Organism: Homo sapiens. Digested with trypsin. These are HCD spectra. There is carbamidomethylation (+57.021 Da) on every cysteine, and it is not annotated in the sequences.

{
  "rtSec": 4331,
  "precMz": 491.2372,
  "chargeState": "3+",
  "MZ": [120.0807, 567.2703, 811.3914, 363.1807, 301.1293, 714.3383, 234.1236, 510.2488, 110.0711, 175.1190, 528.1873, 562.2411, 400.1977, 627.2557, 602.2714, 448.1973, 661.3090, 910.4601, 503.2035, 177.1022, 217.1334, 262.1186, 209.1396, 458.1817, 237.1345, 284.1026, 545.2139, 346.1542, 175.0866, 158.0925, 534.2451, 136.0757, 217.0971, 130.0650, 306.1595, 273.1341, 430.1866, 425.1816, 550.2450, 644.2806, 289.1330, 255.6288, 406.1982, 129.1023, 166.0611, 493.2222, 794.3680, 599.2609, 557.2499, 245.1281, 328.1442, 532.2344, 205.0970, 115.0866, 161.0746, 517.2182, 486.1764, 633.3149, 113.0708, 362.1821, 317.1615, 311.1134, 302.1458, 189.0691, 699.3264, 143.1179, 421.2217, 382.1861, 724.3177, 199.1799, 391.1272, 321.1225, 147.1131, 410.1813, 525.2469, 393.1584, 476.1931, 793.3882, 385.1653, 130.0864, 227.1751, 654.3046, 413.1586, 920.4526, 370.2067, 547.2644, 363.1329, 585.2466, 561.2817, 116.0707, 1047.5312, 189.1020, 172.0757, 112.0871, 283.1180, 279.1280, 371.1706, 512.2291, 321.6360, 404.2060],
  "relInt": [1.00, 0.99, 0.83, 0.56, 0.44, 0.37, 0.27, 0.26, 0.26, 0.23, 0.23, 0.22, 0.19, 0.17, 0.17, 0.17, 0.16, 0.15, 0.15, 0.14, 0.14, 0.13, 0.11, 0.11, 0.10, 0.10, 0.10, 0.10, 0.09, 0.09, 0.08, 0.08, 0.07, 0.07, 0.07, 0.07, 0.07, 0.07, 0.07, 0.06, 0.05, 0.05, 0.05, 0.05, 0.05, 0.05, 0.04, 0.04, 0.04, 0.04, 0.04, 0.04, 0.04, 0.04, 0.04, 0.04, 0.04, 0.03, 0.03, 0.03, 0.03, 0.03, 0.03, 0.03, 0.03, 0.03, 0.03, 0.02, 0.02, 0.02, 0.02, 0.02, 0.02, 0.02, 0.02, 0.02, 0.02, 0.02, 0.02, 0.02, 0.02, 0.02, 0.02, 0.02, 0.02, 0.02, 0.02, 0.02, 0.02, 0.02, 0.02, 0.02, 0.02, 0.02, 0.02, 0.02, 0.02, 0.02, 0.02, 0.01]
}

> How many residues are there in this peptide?
A total of 12 residues.

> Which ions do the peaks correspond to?
120.08 [F immonium] | 567.27 [y5] | 811.39 [y7] | 363.18 [y3] | 301.13 [int. YH] | 714.34 [y6] | 234.12 [a2] | 510.25 [y4] | 110.07 [H immonium] | 175.12 [y1] | 562.24 [b4] | 400.20 [int. YHV] | 448.20 [int. FYH] | 661.31 [b5] | 910.46 [y8] | 177.10 [int. FG-28] | 217.13 [int. PF-28] | 262.12 [b2] | 209.14 [int. HV-28] | 237.13 [int. HV] | 545.21 [b4-17] | 346.15 [y3-17] | 158.09 [y1-17] | 534.25 [a4] | 136.08 [Y immonium] | 306.16 [y2] | 273.13 [int. YH-28] | 425.18 [b3] | 550.25 [y5-17] | 644.28 [b5-17] | 289.13 [y2-17] | 255.63 [y4(2+)] | 406.20 [y7(2+)] | 493.22 [y4-17] | 794.37 [y7-17] | 245.13 [int. PF] | 205.10 [int. FG] | 161.07 [int. GM-28] | 633.31 [a5] | 189.07 [int. GM] | 393.16 [int. GFGM] | 547.26 [int. FYHV] | 112.09 [R-17 immonium] | 371.17 [b6-17(2+)]

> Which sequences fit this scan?
- NFYHVPFGFGMR, very strong

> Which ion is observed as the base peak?
m/z 120.0807 corresponds to F immonium, i.e. the immonium ion of phenylalanine.